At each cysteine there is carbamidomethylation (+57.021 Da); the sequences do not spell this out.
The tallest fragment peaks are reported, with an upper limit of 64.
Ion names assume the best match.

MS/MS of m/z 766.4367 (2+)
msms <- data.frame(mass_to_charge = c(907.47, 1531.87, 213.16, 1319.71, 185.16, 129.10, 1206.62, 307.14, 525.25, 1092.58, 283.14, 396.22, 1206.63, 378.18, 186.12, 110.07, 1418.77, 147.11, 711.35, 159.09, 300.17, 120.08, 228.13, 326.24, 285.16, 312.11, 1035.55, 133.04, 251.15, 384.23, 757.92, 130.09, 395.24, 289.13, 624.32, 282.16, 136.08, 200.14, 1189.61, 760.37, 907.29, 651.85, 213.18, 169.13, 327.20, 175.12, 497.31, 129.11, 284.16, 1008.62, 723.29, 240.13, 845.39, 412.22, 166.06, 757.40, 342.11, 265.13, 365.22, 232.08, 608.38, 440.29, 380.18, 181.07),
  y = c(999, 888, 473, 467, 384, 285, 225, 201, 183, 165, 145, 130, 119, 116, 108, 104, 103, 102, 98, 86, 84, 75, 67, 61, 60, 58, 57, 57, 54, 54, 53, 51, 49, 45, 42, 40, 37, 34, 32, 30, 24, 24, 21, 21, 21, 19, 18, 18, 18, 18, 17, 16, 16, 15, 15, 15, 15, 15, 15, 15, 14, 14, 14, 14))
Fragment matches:
- y1 +K, 147.11
- y2 +C, 307.14
- y3 +A, 378.18
- y4 +F, 525.25
- y5 +V, 624.32
- y6 +S, 711.35
- y8 +PV, 907.47
- y9 +K, 1035.55
- y10 +G, 1092.58
- y11 +N, 1206.63
- y12 +I, 1319.71
- y13 +V, 1418.77
- b2 +LV, 213.16
- b3 +I, 326.24
- b4 +N, 440.29
- b5 +G, 497.31
- y1-H2O, 129.10
- y1-NH3, 130.09
- y2-H2O, 289.13
- y11-NH3, 1189.61
- y12-NH3++, 651.85
- b6-NH3, 608.38
- a2, 185.16
- precursor-NH3++, 757.92
- precursor, 1531.87
- internal GK, 186.12
- internal IN-CO, 200.14
- internal IN, 228.13
- internal AC, 232.08
- internal PVS, 284.16
- internal ING, 285.16
- internal NGK, 300.17
- internal VIN, 327.20
- internal VING, 384.23
- immonium F, 120.08
- immonium C(cam), 133.04
Match: LVINGKPVSVFACK
ID confidence: confident, 99%
Mods: only the fixed ones; Molecular formula: C70H118N18O18S; Theoretical neutral mass: 1530.8592 Da; Intensity explained: 82%; Backbone bonds with an ion: 12 of 13; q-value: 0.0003; Protein's organism: Nematostella vectensis; Measured neutral mass: 1530.859 Da; Order not fixed by the main ion series: P7-V8

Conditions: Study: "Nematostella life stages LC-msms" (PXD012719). Sample source (organism): Nematostella vectensis. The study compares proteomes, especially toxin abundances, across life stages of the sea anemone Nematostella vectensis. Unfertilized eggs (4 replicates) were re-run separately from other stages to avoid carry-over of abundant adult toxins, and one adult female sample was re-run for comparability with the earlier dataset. Digestion of the proteins employed trypsin. Acquisition instrument: Q Exactive. Charge deconvolution was applied to those fragments whose charge was readable.